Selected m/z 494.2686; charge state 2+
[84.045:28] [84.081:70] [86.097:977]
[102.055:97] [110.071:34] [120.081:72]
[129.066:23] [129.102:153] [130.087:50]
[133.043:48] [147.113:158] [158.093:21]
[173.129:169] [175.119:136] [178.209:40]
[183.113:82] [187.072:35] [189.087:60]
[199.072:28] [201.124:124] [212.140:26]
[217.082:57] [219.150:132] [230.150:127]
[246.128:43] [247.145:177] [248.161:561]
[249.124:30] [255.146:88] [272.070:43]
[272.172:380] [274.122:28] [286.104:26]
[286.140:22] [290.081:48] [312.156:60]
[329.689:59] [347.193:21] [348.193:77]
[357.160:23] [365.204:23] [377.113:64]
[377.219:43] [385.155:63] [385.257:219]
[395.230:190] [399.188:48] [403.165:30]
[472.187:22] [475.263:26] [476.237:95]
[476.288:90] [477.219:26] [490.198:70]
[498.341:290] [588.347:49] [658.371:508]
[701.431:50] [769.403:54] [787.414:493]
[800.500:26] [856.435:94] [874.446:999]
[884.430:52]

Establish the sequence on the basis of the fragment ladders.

For precursor m/z 494.2686 and charge 2+: neutral mass 986.523 Da.

From the C-terminus, the y series, with water plus one proton (19.018) as its origin:
y1 175.119: +156.101 = R
y2 272.172: +97.053 = P
y3 385.257: +113.085 = L/I
y4 498.341: +113.084 = L/I
y5 658.371: +160.030 = C(+57.02)
y6 787.414: +129.043 = E
y7 874.446: +87.032 = S
Final y -> MH+: 113.08 = L/I

b ions, from the N-terminus, starting at a proton (1.007):
b2 201.124: +200.117 = possibly L/I + S, or T + V (order not shown)
b4 490.198: +289.074 = possibly C(+57.02) + E (order not shown)

The peptide that matches is ISEC[Carbamidomethyl]IIPR, with a calculated mass of 986.522 Da. The ladders do not distinguish L from I.

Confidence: firm
Peak annotations: 84.05 (E-H2O immonium), 86.10 (L/I immonium), 102.06 (E immonium), 133.04 (C(cam) immonium), 158.09 (y_1-NH3), 173.13 (a_2), 175.12 (y_1), 183.11 (b_2-H2O), 189.09 (internal SE-CO), 199.07 (internal SE-H2O), 201.12 (b_2), 217.08 (internal SE), 246.13 (internal C[Carbamidomethyl]I-CO), 255.15 (y_2-NH3), 272.07 (internal EC[Carbamidomethyl]-H2O), 272.17 (y_2), 274.12 (internal C[Carbamidomethyl]I), 290.08 (internal EC[Carbamidomethyl]), 312.16 (b_3-H2O), 329.69 (y_5++), 377.11 (internal SEC[Carbamidomethyl]), 385.16 (internal EC[Carbamidomethyl]I-H2O), 385.26 (y_3), 403.17 (internal EC[Carbamidomethyl]I), 472.19 (b_4-H2O), 490.20 (b_4), 498.34 (y_4), 658.37 (y_5), 769.40 (y_6-H2O), 787.41 (y_6), 856.44 (y_7-H2O), 874.45 (y_7)